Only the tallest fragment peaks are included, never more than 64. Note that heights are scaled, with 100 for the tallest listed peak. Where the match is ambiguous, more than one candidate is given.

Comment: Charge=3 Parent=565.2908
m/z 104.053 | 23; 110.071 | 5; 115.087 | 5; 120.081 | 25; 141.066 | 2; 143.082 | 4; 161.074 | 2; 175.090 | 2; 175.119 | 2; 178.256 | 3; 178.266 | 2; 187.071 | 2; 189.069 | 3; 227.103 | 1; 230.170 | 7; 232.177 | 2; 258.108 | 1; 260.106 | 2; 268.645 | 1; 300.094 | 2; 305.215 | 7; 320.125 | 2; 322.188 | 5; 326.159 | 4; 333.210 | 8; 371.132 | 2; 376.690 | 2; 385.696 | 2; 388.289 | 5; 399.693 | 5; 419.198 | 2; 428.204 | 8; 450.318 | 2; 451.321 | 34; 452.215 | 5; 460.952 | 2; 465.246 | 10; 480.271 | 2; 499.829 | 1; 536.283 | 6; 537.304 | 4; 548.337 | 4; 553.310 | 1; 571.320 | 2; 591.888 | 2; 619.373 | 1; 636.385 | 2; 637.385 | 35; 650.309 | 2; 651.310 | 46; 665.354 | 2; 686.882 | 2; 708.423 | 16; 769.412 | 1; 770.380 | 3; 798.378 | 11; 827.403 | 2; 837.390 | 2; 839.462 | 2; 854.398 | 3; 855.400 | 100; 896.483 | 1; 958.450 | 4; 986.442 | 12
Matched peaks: 451.321 -> y1 +K(tmtpro) | 637.385 -> y3 +AD | 708.423 -> y4 +A | 839.462 -> y5 +M | 896.483 -> y6 +G | 465.246 -> b1 +(tmtpro)-C(cam) | 536.283 -> b2 +A | 651.310 -> b3 +D | 798.378 -> b4 +F | 855.400 -> b5 +G | 986.442 -> b6 +M | 548.337 -> y2-H2O | 619.373 -> y3-H2O | 837.390 -> b5-H2O | 770.380 -> a4 | 827.403 -> a5 | 958.450 -> a6 | 115.087 -> internal-AA-CO | 143.082 -> internal-AA | 161.074 -> internal-GM-CO | 187.071 -> internal-AD | 189.069 -> internal-GM | 258.108 -> internal-AAD | 260.106 -> internal-GMA | 320.125 -> internal-DFG | 104.053 -> immonium M | 120.081 -> immonium F | 305.215 -> intact tag
Assignment: (tmtpro)-C(cam)ADFGMAADK(tmtpro)
Match probability: 99%
Modifications: a TMTpro tag on the N-terminus, carbamidomethylation on C1 and a TMTpro tag on K10
Theoretical neutral mass: 1692.8461 Da
Explained intensity: 78%
Cleavages seen: 8 of 9
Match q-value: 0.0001
Protein match: Propionyl-CoA carboxylase beta chain, mitochondrial (Pccb, Q99MN9)
Residues: 92-101
Species: Mus musculus
Measured neutral mass: 1692.851 Da
Residues whose order the peaks leave open: A8-D9

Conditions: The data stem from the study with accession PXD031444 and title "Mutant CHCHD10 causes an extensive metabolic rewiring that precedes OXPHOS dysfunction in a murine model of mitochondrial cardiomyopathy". This one is from Mus musculus. Conditions of this sample: material: heart. Digestion: trypsin. MS/MS on Orbitrap Fusion Lumos, fragmentation by HCD.